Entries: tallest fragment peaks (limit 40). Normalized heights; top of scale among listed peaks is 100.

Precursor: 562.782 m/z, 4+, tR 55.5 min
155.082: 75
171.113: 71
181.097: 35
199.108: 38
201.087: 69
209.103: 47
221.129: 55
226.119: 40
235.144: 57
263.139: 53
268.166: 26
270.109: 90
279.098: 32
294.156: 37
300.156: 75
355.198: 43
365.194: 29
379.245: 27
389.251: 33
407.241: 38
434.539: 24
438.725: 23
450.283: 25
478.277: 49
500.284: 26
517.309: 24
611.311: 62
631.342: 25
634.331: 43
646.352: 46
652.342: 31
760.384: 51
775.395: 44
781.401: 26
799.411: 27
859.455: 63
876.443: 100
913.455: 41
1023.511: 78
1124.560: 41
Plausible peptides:
* IGVHASSFNNPTFTEEQNKK, 99%
Modifications: none; Elemental formula: C98H150N28O33; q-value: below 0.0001; Residues the ladder does not order: I1-G2, V3-H4, P11-T12, N18-K20
Fragment ions:
b2: 171.11
internal PT-18: 181.10
internal PT: 199.11
internal HA: 209.10
internal GVH: 294.16
internal GVHA: 365.19
a4: 379.25
y3: 389.25
b4: 407.24
y7^2: 438.73
a5: 450.28
b5: 478.28
y4-17: 500.28
y4: 517.31
y10^2: 611.31
b7-18: 634.33
y5: 646.35
b7: 652.34
y6: 775.40
b8-18: 781.40
b8: 799.41
y7: 876.44
b9: 913.46
y8: 1023.51
precursor^2: 1124.56

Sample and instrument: Material from Staphylococcus aureus was analysed. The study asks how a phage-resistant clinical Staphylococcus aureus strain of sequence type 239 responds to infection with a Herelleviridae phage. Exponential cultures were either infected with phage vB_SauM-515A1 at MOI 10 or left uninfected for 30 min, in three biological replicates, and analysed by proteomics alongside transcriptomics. Recorded for this sample: strain: SA191REV (sequence type 239); material: cells; medium: LB. Proteolysis was carried out with trypsin. Instrument = Q Exactive HF.